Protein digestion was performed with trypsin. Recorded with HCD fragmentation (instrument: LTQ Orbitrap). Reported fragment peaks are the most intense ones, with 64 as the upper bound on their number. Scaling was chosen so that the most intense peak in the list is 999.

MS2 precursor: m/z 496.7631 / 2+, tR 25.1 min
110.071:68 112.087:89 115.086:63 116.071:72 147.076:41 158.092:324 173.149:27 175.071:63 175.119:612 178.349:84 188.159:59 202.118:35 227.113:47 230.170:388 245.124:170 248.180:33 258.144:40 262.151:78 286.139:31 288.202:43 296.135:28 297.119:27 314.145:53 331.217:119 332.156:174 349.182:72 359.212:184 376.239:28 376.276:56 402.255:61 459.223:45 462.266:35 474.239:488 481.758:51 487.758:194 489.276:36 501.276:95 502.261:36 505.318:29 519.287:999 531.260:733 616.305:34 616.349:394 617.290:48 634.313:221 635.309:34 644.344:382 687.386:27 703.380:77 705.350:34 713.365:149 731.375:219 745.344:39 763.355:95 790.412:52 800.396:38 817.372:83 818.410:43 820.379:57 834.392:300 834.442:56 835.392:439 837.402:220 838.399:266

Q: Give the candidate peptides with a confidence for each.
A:
#1 (+229.16)-EDGISSR | very strong

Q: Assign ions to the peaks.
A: 519.287 y5 | 531.260 b3 | 175.119 y1 | 474.239 b2 | 616.349 a4 | 230.170 cleaved tag | 644.344 b4 | 158.092 y1-17 | 634.313 y6 | 731.375 b5 | 487.758 p-18^2 | 359.212 b1 | 332.156 y3-17 | 245.124 y2-17 | 713.365 b5-18 | 331.217 a1 | 501.276 y5-18 | 112.087 immonium R-17 | 262.151 y2 | 703.380 a5 | 349.182 y3 | 175.071 int(SS) | 790.412 a6 | 617.290 y6-17 | 818.410 b6 | 147.076 int(SS-28) | 258.144 int(GIS) | 800.396 b6-18 | 502.261 y5-17 | 462.266 y4 | 616.305 y6-18 | 286.139 int(DGI)